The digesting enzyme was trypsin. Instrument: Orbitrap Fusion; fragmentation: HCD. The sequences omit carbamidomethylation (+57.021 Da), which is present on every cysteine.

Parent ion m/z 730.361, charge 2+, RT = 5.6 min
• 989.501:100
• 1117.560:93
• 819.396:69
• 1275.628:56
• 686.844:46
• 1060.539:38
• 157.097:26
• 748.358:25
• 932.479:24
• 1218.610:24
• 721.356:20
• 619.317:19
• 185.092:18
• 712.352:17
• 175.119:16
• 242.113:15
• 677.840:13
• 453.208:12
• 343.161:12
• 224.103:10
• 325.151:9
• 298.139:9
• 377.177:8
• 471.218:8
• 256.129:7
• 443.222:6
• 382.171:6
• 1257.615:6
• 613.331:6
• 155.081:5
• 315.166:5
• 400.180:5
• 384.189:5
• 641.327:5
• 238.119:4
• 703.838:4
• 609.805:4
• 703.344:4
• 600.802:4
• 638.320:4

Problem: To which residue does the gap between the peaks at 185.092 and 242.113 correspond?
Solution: The match is glycine (G): gap 57.021, residue mass 57.021.

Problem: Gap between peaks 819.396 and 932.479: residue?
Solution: The interval measures 113.083 and matches leucine or isoleucine (L/I), residue mass 113.084.

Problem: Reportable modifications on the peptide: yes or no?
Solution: Yes. Present: a diglycine remnant of ubiquitin on K11.

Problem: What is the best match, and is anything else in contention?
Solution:
#1 SPGTGAGLAEK[+114.0429]SDR	99%

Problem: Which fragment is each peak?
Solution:
155.081	internal PG
157.097	a2+
175.119	y1+
185.092	b2+
224.103	b3-H2O+
238.119	internal PGT-H2O
242.113	b3+
256.129	internal PGT
315.166	a4+
325.151	b4-H2O+
343.161	b4+
377.177	y3+
382.171	b5-H2O+
384.189	internal PGTGA
400.180	b5+
443.222	a6+
453.208	b6-H2O+
471.218	b6+
600.802	y11-H2O++
609.805	y11++
613.331	a8+
619.317	y4+
638.320	y12++
641.327	b8+
677.840	y13-H2O++
686.844	y13++
721.356	parent-H2O++
748.358	y5+
819.396	y6+
932.479	y7+
989.501	y8+
1060.539	y9+
1117.560	y10+
1218.610	y11+
1257.615	y12-H2O+
1275.628	y12+

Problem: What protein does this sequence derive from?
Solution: Gap junction beta-1 protein (Gjb1, P28230), residues 266 to 279.